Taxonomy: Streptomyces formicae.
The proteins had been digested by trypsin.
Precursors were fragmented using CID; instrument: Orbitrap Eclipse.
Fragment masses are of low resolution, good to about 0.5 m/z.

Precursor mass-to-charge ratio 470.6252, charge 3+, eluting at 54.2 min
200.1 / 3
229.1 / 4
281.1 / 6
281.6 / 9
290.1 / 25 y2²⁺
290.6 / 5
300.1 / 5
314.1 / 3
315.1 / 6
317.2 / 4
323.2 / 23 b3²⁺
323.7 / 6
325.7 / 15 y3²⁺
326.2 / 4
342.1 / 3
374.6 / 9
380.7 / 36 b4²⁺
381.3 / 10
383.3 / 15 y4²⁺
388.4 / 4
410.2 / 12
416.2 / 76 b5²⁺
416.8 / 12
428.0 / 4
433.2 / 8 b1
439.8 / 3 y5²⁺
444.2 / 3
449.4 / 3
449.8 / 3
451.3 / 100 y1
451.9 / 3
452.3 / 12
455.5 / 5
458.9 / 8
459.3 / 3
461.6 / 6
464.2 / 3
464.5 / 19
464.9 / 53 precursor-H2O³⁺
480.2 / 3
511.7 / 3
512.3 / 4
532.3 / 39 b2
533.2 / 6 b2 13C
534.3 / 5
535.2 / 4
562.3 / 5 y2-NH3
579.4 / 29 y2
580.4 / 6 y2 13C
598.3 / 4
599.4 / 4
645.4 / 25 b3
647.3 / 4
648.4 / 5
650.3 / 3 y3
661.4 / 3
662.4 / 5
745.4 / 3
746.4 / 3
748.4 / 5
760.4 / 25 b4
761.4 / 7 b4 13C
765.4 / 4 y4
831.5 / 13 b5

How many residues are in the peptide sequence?
A total of 7 residues.

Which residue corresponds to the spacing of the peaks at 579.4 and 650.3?
The interval measures 70.9 and matches alanine (A), residue mass 71.0.

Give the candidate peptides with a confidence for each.
1. [TMTpro]-QVLDAQK[TMTpro]: 99%

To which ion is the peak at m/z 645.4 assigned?
The identity of the m/z 645.4 peak is b3: the first 3 residues (QVL), charge 1+.